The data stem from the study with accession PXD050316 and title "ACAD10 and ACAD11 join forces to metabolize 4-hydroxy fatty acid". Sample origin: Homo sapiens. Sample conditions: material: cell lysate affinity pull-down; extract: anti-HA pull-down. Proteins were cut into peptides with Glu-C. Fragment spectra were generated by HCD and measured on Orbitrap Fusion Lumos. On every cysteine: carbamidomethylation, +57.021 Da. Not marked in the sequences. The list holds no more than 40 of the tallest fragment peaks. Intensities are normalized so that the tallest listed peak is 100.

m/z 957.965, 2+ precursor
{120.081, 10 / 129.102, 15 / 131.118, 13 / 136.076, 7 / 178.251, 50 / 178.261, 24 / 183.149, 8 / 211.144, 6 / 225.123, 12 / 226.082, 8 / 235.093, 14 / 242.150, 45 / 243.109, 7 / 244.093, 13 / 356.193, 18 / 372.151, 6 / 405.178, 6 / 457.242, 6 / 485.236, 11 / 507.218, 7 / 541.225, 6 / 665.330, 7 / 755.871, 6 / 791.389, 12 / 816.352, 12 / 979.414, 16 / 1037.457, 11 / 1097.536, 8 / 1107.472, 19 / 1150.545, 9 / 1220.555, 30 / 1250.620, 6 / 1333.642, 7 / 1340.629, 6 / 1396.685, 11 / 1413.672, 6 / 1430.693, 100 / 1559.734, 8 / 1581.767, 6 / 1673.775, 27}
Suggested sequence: unidentified
Observed mass: 1913.915 Da